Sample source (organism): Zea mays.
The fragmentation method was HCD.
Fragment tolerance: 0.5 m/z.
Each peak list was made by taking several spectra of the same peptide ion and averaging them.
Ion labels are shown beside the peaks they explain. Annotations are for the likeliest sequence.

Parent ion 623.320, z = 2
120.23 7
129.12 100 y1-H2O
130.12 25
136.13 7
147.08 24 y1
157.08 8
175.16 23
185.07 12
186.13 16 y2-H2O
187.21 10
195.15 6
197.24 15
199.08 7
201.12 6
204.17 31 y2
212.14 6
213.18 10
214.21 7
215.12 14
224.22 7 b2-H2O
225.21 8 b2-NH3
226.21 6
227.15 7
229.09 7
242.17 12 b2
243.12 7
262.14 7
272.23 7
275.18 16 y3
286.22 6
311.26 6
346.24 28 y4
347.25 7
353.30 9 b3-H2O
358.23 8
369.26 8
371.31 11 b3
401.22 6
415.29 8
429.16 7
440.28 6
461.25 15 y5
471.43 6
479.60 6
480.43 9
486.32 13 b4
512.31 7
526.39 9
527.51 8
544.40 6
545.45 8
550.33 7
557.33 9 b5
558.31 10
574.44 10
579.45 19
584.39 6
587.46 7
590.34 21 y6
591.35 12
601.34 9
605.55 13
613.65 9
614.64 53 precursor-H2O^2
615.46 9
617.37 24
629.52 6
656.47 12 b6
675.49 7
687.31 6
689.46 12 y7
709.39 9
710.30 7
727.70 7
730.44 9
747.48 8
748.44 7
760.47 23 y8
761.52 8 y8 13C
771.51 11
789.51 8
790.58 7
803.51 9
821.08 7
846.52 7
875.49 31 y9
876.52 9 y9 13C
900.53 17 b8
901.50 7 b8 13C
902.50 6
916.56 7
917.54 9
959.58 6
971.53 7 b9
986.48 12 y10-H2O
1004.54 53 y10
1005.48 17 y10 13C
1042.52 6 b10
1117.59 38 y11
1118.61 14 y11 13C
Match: KLEDAVEDAAGK
Confidence: very high
Other contenders: nothing close
Formula: C52H88N14O21